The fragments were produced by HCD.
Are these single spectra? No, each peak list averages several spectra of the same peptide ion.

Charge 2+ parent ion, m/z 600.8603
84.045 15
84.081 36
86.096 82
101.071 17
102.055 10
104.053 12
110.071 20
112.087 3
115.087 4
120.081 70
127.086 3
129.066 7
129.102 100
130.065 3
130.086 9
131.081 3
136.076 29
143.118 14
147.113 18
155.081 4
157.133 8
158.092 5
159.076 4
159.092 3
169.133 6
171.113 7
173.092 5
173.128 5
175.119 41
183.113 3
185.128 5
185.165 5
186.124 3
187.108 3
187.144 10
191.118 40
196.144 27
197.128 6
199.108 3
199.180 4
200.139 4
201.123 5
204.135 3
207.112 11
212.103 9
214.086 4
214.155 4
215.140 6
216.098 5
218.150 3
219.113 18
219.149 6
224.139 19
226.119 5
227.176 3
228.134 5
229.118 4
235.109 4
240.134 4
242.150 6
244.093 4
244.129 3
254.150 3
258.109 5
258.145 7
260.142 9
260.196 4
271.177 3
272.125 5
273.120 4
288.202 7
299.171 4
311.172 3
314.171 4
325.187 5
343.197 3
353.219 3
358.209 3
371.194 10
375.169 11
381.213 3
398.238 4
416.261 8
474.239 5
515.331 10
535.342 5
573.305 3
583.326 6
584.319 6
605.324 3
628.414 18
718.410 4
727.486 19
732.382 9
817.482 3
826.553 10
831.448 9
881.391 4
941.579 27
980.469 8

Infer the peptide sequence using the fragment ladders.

Given a precursor m/z of 600.8603 and a charge of 2+, the neutral mass equals 1199.706 Da.

From the C-terminus, the y series, with water plus one proton (19.018) as its origin:
y1 175.119: +156.101 = R
y2 288.202: +113.083 = L/I
y(n) 416.261: +128.059 = a gap that could be Q, or A + G
y(n) 515.331: +99.070 = V
y(n) 628.414: +113.083 = L/I
y(n) 727.486: +99.072 = V
y(n) 826.553: +99.067 = V
y(n) 941.579: +115.026 = D
Intact peptide (MH+) less the final y ion: 259.13 = a gap that could be K + M

With a proton (1.007) as the starting point, the b ladder from the N-terminus reads:
b2 260.142: +259.135 = a gap that could be K + M
b3 375.169: +115.027 = D
b4 474.239: +99.070 = V
b5 573.305: +99.066 = V

The steps fix (259.135 Da)DVVLV(128.059 Da)LR, where a mass stands for residues that they leave open. Mass does not tell L from I, so L stands for either.

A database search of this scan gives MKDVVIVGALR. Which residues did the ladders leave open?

259.135 Da is MK, whose residues add up to 259.135.
128.059 Da is GA, whose residues add up to 128.059.
Its calculated mass is 1199.706 Da, and the precursor gives 1199.706.

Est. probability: 99%
Peak annotations:
imm K-NH3	84.081
imm L/I	86.096
imm M	104.053
imm R-NH3	112.087
y1-NH3+	158.092
y1+	175.119
int VGA	228.134
int GAL	242.150
b2+	260.142
y2-NH3+	271.177
y2+	288.202
int DVV	314.171
int KDV	343.197
b3+	375.169
y4+	416.261
b4+	474.239
y5+	515.331
y10++	535.342
b5+	573.305
y6+	628.414
y7+	727.486
y8+	826.553
y9+	941.579